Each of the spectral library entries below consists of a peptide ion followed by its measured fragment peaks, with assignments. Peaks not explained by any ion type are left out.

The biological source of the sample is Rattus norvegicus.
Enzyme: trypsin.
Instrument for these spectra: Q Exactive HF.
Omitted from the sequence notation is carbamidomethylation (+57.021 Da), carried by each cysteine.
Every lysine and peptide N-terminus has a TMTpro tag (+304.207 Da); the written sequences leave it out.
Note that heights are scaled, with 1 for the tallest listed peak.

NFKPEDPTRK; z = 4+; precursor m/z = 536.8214
805.521 , 1.000 [y4];
1339.750 , 0.488 [b6];
2144.266 , 0.180 [p];
305.214 , 0.124 [cleaved tag];
998.628 , 0.112 [b3];
1146.644 , 0.085 [y7];
788.494 , 0.075 [y4-NH3];
612.861 , 0.048 [b5++];
419.257 , 0.047 [b1];
566.326 , 0.032 [b2];
920.548 , 0.030 [y5]
Reliability: 0.99

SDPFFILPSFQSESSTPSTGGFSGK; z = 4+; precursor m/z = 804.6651
898.463 , 1.000 [b5];
120.081 , 0.812 [F immonium];
751.395 , 0.746 [b4];
1011.547 , 0.480 [b6];
1141.617 , 0.478 [y9];
595.374 , 0.410 [y3];
1124.631 , 0.340 [b7];
508.341 , 0.319 [y2];
451.320 , 0.282 [y1];
507.273 , 0.266 [b2];
856.484 , 0.190 [y6];
604.326 , 0.162 [b3];
211.144 , 0.125 [internal-LP];
460.219 , 0.107 [internal-PSFQ];
799.466 , 0.105 [y5];
870.468 , 0.100 [a5];
742.443 , 0.085 [y4];
957.532 , 0.079 [y7];
1242.665 , 0.057 [y10];
1123.611 , 0.056 [y9-H2O];
185.092 , 0.055 [internal-PS];
547.251 , 0.055 [internal-PSFQS];
1044.565 , 0.053 [y8];
723.398 , 0.049 [a4];
983.555 , 0.047 [a6];
167.081 , 0.044 [internal-PS-H2O];
305.214 , 0.042 [cleaved tag];
1416.729 , 0.039 [y12];
676.294 , 0.035 [internal-PSFQSE];
157.097 , 0.033 [internal-PS-CO];
363.164 , 0.031 [internal-SFQ]
Reliability: 0.99

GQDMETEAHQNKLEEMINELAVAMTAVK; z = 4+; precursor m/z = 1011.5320
451.320 , 1.000 [y1];
550.388 , 0.884 [y2];
722.473 , 0.632 [y4];
924.550 , 0.618 [y6];
853.513 , 0.588 [y5];
621.425 , 0.554 [y3];
3002.472 , 0.512 [b21-H2O];
2818.352 , 0.491 [b19-H2O];
2931.433 , 0.429 [b20-H2O];
2220.121 , 0.292 [b14];
1023.619 , 0.218 [y7];
1303.591 , 0.194 [b9];
1094.656 , 0.186 [y8];
1166.531 , 0.179 [b8];
1431.649 , 0.178 [b10];
2689.310 , 0.167 [b18-H2O];
1095.496 , 0.139 [b7];
605.322 , 0.127 [b3];
3101.538 , 0.108 [b22-H2O];
110.071 , 0.103 [H immonium];
305.214 , 0.099 [cleaved tag]
Reliability: 0.99

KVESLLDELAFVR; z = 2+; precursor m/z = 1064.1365
2127.264 , 1.000 [p];
734.419 , 0.110 [y6];
1393.854 , 0.056 [b7];
1707.016 , 0.050 [b10];
1522.896 , 0.042 [b8];
1390.756 , 0.035 [y12];
1162.645 , 0.032 [y10];
737.516 , 0.032 [b1];
1635.980 , 0.032 [b9];
605.376 , 0.028 [y5];
175.119 , 0.026 [y1];
1291.689 , 0.018 [y11];
1854.084 , 0.018 [b11];
965.627 , 0.016 [b3];
1278.828 , 0.012 [b6];
836.585 , 0.011 [b2];
849.446 , 0.011 [y7];
1165.745 , 0.010 [b5]
Reliability: 0.99